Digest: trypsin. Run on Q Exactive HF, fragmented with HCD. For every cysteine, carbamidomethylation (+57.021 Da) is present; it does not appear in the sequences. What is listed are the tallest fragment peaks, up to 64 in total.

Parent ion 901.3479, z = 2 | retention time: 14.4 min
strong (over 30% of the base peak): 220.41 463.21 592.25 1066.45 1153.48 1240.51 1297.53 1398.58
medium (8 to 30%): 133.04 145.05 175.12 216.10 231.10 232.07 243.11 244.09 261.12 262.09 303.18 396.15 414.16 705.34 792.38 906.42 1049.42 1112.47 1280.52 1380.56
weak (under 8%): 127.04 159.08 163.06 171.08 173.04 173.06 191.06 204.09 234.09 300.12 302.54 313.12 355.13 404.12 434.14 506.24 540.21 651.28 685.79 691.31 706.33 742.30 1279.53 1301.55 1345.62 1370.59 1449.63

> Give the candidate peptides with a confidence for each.
GDACTGSSCNSLECQR - firm, 99%

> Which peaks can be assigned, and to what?
imm C(cam) (133.04); internal-TG (159.08); b_2 (173.06); y_1 (175.12); a_3 (216.10); internal-AC (232.07); internal-CT-CO (234.09); b_3 (244.09); internal-CT (262.09); y_2 (303.18); b_4 (404.12); y_3 (463.21); y_4 (592.25); y_5 (705.34); y_6 (792.38); y_7 (906.42); y_8-NH3 (1049.42); y_8 (1066.45); y_9 (1153.48); y_10 (1240.51); y_11-H2O (1279.53); y_11 (1297.53); y_12-H2O (1380.56); y_12 (1398.58)